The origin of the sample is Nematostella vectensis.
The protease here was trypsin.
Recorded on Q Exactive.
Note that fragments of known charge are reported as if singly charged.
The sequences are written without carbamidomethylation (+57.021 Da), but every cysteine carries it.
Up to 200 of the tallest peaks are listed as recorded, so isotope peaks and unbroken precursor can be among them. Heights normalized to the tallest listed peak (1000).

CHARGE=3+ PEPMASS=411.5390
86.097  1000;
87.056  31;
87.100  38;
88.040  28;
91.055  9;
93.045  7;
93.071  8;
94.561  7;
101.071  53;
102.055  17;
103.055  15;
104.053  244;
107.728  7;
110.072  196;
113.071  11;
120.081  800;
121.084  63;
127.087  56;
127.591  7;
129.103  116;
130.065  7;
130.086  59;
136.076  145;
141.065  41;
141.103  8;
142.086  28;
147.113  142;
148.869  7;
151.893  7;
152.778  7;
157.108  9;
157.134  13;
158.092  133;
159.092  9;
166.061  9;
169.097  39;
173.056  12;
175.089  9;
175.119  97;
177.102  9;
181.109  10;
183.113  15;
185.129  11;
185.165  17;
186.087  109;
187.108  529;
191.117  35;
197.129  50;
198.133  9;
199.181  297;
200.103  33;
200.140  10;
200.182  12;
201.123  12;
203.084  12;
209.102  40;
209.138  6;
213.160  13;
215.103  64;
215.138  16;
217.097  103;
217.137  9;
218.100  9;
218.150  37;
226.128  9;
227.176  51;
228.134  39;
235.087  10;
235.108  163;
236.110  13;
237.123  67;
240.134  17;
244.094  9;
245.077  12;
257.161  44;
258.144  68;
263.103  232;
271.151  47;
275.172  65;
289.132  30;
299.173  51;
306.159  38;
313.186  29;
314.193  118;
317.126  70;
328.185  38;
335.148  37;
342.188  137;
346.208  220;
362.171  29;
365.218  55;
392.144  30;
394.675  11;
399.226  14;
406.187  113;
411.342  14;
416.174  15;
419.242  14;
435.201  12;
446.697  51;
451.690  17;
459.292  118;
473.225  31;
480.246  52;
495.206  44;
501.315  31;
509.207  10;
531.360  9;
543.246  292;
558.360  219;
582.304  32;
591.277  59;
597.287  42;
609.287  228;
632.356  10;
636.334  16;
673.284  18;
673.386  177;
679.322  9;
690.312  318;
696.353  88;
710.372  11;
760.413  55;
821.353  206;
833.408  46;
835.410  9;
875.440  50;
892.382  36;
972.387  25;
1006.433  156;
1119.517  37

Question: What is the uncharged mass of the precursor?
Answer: Using (m/z − 1.00728) × 3, the mass is 1231.595 Da.

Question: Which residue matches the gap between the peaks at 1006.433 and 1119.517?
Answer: The difference is 113.084, which corresponds to leucine or isoleucine (L/I), residue mass 113.084.

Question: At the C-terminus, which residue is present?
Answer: R (arginine).

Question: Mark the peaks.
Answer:
175.119: y_1
335.148: y_2
406.187: y_3
543.246: y_4
690.312: y_5
821.353: y_6
892.382: y_7
446.697: y_7(2+)
1006.433: y_8
1119.517: y_9
227.176: b_2
157.108: y_1-18
158.092: y_1-17
673.284: y_5-17
495.206: y_8-17(2+)
199.181: a_2
175.089: int. AM-28
181.109: int. HA-28
186.087: int. NA
200.140: int. IN-28
203.084: int. AM
209.102: int. HA
228.134: int. IN
299.173: int. INA
317.126: int. NAM
416.174: int. MFH
86.097: immonium L/I
87.056: immonium N
104.053: immonium M
110.072: immonium H
120.081: immonium F
87.100: immonium L/I isotope
121.084: immonium F isotope
200.182: a_2 isotope

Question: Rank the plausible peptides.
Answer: IINAMFHACR, probability 0.99